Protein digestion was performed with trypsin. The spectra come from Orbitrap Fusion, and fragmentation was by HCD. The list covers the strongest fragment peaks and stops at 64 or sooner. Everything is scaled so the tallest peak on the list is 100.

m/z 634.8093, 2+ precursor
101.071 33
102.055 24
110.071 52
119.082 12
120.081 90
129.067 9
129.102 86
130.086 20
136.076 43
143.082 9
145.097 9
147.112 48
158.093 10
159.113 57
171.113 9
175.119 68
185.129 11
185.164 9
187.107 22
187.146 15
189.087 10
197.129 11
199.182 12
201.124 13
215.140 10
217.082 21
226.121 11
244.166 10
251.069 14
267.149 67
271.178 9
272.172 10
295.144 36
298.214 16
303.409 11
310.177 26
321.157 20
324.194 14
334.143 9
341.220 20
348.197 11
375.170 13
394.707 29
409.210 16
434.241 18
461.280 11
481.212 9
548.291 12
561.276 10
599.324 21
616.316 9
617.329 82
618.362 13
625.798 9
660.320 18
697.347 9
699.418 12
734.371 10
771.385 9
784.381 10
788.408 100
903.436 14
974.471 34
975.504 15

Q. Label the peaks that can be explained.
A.
101.071: imm. Q
102.055: imm. E
120.081: imm. F
129.102: y1-H2O
130.086: y1-NH3
147.112: y1
267.149: a2
295.144: b2
334.143: internal FAD
394.707: y6^2
481.212: b4
561.276: y9^2
625.798: p-H2O^2
771.385: y6-NH3
788.408: y6
903.436: y7
974.471: y8

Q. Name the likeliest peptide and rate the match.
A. FFADPEMQRK, very strong, 99%